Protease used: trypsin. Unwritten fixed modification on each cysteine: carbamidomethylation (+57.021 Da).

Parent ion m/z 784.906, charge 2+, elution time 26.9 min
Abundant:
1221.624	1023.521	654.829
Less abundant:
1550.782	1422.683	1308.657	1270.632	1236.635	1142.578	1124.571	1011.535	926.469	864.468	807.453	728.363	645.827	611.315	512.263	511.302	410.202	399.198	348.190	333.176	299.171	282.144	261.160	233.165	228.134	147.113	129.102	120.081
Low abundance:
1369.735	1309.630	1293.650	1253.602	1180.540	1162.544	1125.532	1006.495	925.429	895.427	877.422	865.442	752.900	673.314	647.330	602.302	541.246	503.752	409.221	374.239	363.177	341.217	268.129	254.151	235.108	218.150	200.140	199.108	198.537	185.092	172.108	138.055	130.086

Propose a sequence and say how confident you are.
LFSPTPPRPNEGEK
Confidence: very high

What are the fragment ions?
147.113 (y1); 333.176 (y3); 673.314 (y6); 926.469 (y8); 1023.521 (y9); 512.263 (y9++); 1124.571 (y10); 1221.624 (y11); 611.315 (y11++); 1308.657 (y12); 654.829 (y12++); 728.363 (y13++); 261.160 (b2); 348.190 (b3); 1236.635 (b11); 1293.650 (b12); 647.330 (b12++); 1422.683 (b13); 129.102 (y1-H2O); 130.086 (y1-NH3); 1006.495 (y9-NH3); 503.752 (y9-NH3++); 602.302 (y11-H2O++); 645.827 (y12-H2O++); 233.165 (a2); 185.092 (internal-SP); 199.108 (internal-PT); 235.108 (internal-FS); 120.081 (immonium F)

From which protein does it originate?
N-acetyltransferase domain-containing protein (SMACR_01558, A0A8S9A1J8), residues 56 to 69.

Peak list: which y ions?
y1, y3, y6, y8, y9, y10, y11, y12 and y13.

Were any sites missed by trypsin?
No site was missed.